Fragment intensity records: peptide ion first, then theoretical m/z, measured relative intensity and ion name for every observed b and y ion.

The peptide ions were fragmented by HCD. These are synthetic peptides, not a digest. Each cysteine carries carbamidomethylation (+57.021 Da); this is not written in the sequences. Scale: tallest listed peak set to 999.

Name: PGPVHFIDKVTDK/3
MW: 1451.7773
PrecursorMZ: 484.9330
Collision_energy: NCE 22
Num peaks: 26
147.113 182 y1
155.081 242 b2
244.634 131 b5++
262.140 24 y2
295.679 51 y5++
318.169 211 b6++
351.203 37 b4
353.193 26 y6++
363.187 26 y3
374.711 116 b7++
409.735 26 y7++
432.224 93 b8++
462.256 93 y4
483.269 311 y8++
488.262 226 b5
496.272 96 b9++
545.806 53 b10++
551.798 171 y9++
590.351 69 y5
635.330 85 b6
649.859 877 y11++
653.843 398 b12++
678.370 999 y12++
705.378 164 y6
818.462 134 y7
863.441 39 b8

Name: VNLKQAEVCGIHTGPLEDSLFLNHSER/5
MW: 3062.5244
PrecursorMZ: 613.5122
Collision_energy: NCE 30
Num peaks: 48
175.119 194 y1
214.119 688 b2
264.630 96 y4++
292.182 45 b5++
304.162 52 y2
321.651 168 y5++
327.203 138 b3
327.700 57 b6++
391.194 244 y3
392.222 263 b7++
441.756 52 b8++
451.728 872 y7++
455.298 52 b4
503.261 65 b14+++
508.270 312 y8++
528.253 391 y4
551.786 507 y9++
583.356 94 b5
609.299 786 y10++
617.971 161 y16+++
642.295 845 y5
654.393 181 b6
655.666 54 y17+++
673.820 451 y11++
674.673 307 y18+++
675.353 335 b12++
728.016 958 y19+++
730.362 137 y12++
754.388 538 b14++
755.379 999 y6
761.039 722 y20+++
770.391 55 b21+++
778.889 156 y13++
783.436 569 b7
804.053 102 y21+++
807.400 351 y14++
827.732 286 y22+++
857.923 195 y15++
859.456 271 b16++
870.419 175 y23+++
882.504 102 b8
902.448 637 y7
913.117 71 y24+++
926.453 168 y16++
1011.506 66 y18++
1015.532 100 y8
1102.564 67 y9
1217.591 58 y10

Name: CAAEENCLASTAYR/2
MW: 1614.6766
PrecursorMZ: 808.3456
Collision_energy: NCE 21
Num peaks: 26
175.119 257 y1
232.075 649 b2
303.112 802 b3
338.182 338 y2
409.219 414 y3
432.155 476 b4
510.267 310 y4
561.197 353 b5
597.299 999 y5
668.336 875 y6
675.240 148 b6
692.812 376 y12++
728.330 55 y13++
781.420 400 y7
835.271 156 b7
941.451 451 y8
948.355 202 b8
1019.392 359 b9
1055.494 771 y9
1106.424 112 b10
1184.536 661 y10
1207.472 64 b11
1278.509 59 b12
1313.579 553 y11
1384.616 573 y12
1441.572 123 b13

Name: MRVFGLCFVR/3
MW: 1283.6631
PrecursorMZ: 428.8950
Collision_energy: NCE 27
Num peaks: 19
175.119 151 y1
194.112 3 b3++
211.132 31 y3++
274.187 176 y2
288.149 41 b2
291.147 186 y4++
296.157 18 b5++
347.689 16 y5++
352.699 24 b6++
387.217 36 b3
421.256 686 y3
534.286 51 b4
577.319 48 y9++
581.286 999 y4
591.307 888 b5
694.370 35 y5
704.391 450 b6
751.392 58 y6
864.422 35 b7

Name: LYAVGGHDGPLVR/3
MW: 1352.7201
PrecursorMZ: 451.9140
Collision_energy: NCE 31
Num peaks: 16
175.119 233 y1
277.155 304 b2
348.192 41 b3
397.219 347 y7++
425.730 120 y8++
454.241 681 y9++
484.324 79 y4
503.775 426 y10++
504.282 192 b5
539.294 999 y11++
541.346 360 y5
620.825 380 y12++
656.373 260 y6
793.432 78 y7
850.453 49 y8
907.474 336 y9

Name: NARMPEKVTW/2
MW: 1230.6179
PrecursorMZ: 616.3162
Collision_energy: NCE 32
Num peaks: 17
186.087 27 b2
205.097 485 y1
306.145 999 y2
342.188 126 b3
350.166 38 b6++
405.213 54 y3
414.213 183 b7++
463.747 610 b8++
473.229 254 b4
514.271 427 b9++
523.776 57 y8++
533.308 31 y4
699.324 789 b6
827.419 832 b7
926.488 574 b8
1027.535 61 b9
1046.545 30 y8

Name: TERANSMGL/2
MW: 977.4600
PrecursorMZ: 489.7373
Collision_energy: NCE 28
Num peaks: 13
132.102 450 y1
189.123 838 y2
231.098 26 b2
320.164 39 y3
330.159 73 b6++
387.199 28 b3
458.236 56 b4
572.279 125 b5
659.311 574 b6
748.377 62 y7
790.351 999 b7
847.373 591 b8
877.420 24 y8

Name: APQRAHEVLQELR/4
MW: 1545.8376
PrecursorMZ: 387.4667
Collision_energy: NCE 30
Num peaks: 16
169.097 28 b2
175.119 279 y1
273.156 7 y4++
288.203 386 y2
331.180 215 b6++
395.701 999 b7++
417.246 353 y3
445.236 618 b8++
453.257 12 b4
501.778 101 b9++
524.294 25 b5
545.304 142 y4
658.388 35 y5
661.353 81 b6
790.395 98 b7
889.464 38 b8

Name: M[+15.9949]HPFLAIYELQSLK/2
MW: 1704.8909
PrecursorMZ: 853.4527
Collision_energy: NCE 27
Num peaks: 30
147.113 38 y1
260.197 28 y2
285.102 875 b2
347.229 69 y3
382.154 23 b3
475.287 39 y4
529.223 52 b4
559.771 27 b9++
588.372 49 y5
616.313 21 b10++
642.307 103 b5
680.342 18 b11++
711.406 116 y12++
713.344 62 b6
717.414 37 y6
723.858 31 b12++
779.935 58 y13++
826.428 79 b7
880.477 120 y7
989.491 22 b8
993.562 86 y8
1064.599 177 y9
1118.534 52 b9
1177.683 74 y10
1231.618 31 b10
1324.751 54 y11
1359.677 106 b11
1421.804 999 y12
1446.709 8 b12
1558.863 11 y13

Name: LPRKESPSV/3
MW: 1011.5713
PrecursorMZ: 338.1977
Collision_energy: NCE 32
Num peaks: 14
118.086 999 y1
205.118 213 y2
211.144 25 b2
302.171 96 y3
312.695 16 b5++
356.211 232 b6++
367.245 153 b3
401.725 30 y7++
404.737 145 b7++
448.253 124 b8++
450.251 305 y8++
495.340 90 b4
624.383 178 b5
711.415 565 b6

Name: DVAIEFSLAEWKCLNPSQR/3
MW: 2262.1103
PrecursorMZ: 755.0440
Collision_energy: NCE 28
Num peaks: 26
175.119 52 y1
215.103 413 b2
244.135 13 y4++
286.140 633 b3
303.178 11 y2
390.210 37 y3
399.224 110 b4
487.262 190 y4
528.266 41 b5
594.801 52 y9++
601.305 110 y5
659.322 77 y10++
694.841 123 y11++
751.383 117 y12++
794.899 265 y13++
868.433 499 y14++
874.420 136 y7
932.954 999 y15++
946.488 14 b9
980.977 31 b17++
989.496 500 y16++
1002.515 81 y8
1025.015 756 y17++
1188.594 65 y9
1317.637 39 y10
1389.705 19 b12

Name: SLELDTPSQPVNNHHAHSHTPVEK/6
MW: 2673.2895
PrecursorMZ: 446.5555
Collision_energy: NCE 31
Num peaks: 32
147.113 699 y1
201.123 999 b2
236.642 169 y4++
276.155 379 y2
287.166 97 y5++
330.166 616 b3
355.695 120 y6++
375.224 124 y3
399.211 184 y7++
427.215 154 y11+++
443.250 136 b4
465.229 87 y12+++
467.741 104 y8++
472.277 523 y4
503.243 330 y13+++
536.266 344 y14+++
558.277 273 b5
568.617 743 y15+++
571.789 237 y10++
573.324 168 y5
640.314 86 y17+++
640.318 86 y11++
659.325 80 b6
697.340 119 y12++
706.347 67 y19+++
710.383 84 y6
754.361 207 y13++
797.415 134 y7
803.895 82 y14++
835.400 66 b15++
843.409 88 b8
852.422 161 y15++